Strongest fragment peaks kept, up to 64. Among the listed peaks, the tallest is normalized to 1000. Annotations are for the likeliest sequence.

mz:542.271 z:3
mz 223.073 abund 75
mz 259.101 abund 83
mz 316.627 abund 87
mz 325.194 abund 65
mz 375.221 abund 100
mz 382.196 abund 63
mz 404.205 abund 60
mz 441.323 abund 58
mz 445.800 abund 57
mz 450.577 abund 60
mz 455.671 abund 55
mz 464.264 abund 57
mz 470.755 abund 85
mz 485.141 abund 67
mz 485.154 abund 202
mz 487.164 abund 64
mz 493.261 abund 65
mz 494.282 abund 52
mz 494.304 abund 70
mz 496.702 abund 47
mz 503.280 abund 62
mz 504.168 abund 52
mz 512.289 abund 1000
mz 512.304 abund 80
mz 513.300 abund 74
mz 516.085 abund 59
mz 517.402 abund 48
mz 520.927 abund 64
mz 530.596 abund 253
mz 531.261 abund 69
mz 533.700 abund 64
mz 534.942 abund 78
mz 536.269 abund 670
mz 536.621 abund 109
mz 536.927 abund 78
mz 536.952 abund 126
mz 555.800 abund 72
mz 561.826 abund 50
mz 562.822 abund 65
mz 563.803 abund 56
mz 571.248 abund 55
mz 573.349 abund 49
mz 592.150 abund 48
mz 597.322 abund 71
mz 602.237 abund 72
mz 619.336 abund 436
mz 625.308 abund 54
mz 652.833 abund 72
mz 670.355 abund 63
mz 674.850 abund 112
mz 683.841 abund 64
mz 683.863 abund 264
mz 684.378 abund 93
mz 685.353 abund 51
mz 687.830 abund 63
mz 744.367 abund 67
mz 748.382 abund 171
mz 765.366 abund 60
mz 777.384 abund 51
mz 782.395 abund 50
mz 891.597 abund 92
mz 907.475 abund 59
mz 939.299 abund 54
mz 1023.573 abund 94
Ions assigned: 485.154 = b4-H2O; 503.280 = y8-H2O^2; 512.289 = y8^2; 536.269 = parent-H2O^3; 561.826 = y9^2; 602.237 = b5; 619.336 = y10^2; 670.355 = y5; 674.850 = y11-H2O^2; 683.863 = y11^2; 748.382 = y12^2; 1023.573 = y8
Likeliest peptide: EEEDVPKQKERTH
Match probability: 99%
Explained intensity: 47%
Bond coverage: 6 of 12
Source protein: Large ribosomal subunit protein bL12m (Mrpl12, Q9DB15)
Position in protein: 120-132
Organism: Mus musculus

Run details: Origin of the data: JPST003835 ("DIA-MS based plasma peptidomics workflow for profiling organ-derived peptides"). Source organism: Mus musculus. Conditions of this sample: material: liver; extract: endogenous peptide extract. Enzyme field: none; sample not digested. The mass spectrometer used for acquisition was timsTOF HT.